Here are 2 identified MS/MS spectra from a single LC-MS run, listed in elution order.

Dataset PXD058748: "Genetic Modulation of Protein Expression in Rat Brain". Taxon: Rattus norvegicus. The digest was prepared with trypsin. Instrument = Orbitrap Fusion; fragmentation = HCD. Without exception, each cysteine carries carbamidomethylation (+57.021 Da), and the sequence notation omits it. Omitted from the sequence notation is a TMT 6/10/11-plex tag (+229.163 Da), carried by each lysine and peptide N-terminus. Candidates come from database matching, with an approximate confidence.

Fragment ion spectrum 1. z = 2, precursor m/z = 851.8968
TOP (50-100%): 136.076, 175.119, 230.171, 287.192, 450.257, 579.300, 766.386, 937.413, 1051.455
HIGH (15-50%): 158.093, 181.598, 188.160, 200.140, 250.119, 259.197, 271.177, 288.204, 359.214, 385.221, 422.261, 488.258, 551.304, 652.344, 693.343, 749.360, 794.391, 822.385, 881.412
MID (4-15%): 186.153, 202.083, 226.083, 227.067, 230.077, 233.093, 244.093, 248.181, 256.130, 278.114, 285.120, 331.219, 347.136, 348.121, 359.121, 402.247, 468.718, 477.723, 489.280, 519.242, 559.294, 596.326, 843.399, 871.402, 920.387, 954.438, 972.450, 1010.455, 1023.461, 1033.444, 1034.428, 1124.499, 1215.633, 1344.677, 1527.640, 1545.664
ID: GYENEDNYSNIR
Probability: 0.99
Modifications: only the fixed ones
Formula: C69[13C]4H108N19[15N]O27
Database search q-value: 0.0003
Neutral mass: 1701.779 Da
Peak identities:
* 175.119 = y1
* 288.204 = y2
* 402.247 = y3
* 489.280 = y4
* 652.344 = y5
* 766.386 = y6
* 881.412 = y7
* 1010.455 = y8
* 1124.499 = y9
* 287.192 = b1
* 450.257 = b2
* 579.300 = b3
* 693.343 = b4
* 822.385 = b5
* 937.413 = b6
* 1051.455 = b7
* 158.093 = y1-17
* 271.177 = y2-17
* 385.221 = y3-17
* 749.360 = y6-17
* 920.387 = b6-17
* 1033.444 = b7-18
* 1034.428 = b7-17
* 259.197 = a1
* 422.261 = a2
* 551.304 = a3
* 794.391 = a5
* 1023.461 = a7
* 202.083 = internal SN
* 226.083 = internal EN-18
* 230.077 = internal DN
* 244.093 = internal EN
* 250.119 = internal NY-28
* 278.114 = internal NY
* 359.121 = internal NED
* 136.076 = imm(Y)
* 230.171 = tag ion

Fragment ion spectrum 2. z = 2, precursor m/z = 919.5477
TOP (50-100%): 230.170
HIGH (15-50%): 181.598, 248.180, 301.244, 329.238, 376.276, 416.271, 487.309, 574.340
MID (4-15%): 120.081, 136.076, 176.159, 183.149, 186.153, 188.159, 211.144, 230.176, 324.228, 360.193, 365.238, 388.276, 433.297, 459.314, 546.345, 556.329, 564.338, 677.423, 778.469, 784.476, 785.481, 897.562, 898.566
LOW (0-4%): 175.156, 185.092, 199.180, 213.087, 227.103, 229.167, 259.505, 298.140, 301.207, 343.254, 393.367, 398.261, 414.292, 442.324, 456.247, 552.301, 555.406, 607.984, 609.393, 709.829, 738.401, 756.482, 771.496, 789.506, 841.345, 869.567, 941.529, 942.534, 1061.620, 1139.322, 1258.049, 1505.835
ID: VSASPLLYTLMGK
Probability: 0.99
Modifications: only the fixed ones
Formula: C79[13C]8H146N16[15N]2O22S
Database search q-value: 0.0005
Protein: Transferrin receptor protein 1 (Tfrc, Q99376)
Position in protein: 497-509
Neutral mass: 1837.081 Da
Peak identities:
* 376.276 = y1
* 433.297 = y2
* 564.338 = y3
* 677.423 = y4
* 778.469 = y5
* 941.529 = y6
* 329.238 = b1
* 416.271 = b2
* 487.309 = b3
* 574.340 = b4
* 784.476 = b6
* 897.562 = b7
* 398.261 = b2-18
* 556.329 = b4-18
* 301.244 = a1
* 388.276 = a2
* 459.314 = a3
* 546.345 = a4
* 756.482 = a6
* 869.567 = a7
* 324.228 = internal PLL
* 136.076 = imm(Y)
* 230.170 = tag ion